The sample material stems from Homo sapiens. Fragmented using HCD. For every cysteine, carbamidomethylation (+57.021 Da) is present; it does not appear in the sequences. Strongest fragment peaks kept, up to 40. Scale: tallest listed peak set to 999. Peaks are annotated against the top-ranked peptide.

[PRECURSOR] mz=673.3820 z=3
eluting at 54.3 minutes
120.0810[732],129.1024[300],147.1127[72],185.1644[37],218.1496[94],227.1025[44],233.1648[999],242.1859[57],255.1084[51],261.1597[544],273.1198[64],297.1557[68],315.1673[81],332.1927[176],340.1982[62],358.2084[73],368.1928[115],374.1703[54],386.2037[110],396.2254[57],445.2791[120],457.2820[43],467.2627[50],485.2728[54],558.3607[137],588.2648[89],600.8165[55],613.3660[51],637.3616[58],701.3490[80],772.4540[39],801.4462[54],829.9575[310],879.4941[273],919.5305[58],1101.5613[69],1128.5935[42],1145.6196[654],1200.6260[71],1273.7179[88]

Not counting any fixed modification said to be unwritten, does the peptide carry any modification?
Negative.

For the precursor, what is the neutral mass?
Applying (m/z − 1.00728) × 3 yields 2017.124 Da.

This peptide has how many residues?
Its length is 19 residues.

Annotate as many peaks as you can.
147.1127 = y1 +K | 218.1496 = y2 +A | 332.1927 = y3 +N | 445.2791 = y4 +I | 558.3607 = y5 +I | 772.4540 = y7 +VD | 919.5305 = y8 +F | 1145.6196 = y10 +PE | 1273.7179 = y11 +K | 637.3616 = y11^2 | 801.4462 = y15^2 | 829.9575 = y16^2 +G | 879.4941 = y17^2 +V | 261.1597 = b2 +FL | 129.1024 = y1-18 | 315.1673 = y3-17 | 1128.5935 = y10-17 | 233.1648 = a2 | 227.1025 = int. PE | 242.1859 = int. LK | 273.1198 = int. GGAS | 374.1703 = int. PEF | 588.2648 = int. PEFVD | 701.3490 = int. PEFVDI | 120.0810 = immonium F

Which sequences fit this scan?
FLVGGASLKPEFVDIINAK
How sure: 0.99

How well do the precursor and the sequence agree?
-0.3 ppm, based on a calculated m/z of 673.3822.

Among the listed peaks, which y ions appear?
y1, y2, y3, y4, y5, y7, y8, y10, y11, y15, y16 and y17.

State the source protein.
Triosephosphate isomerase (TPI1, P60174), residues 230 to 248.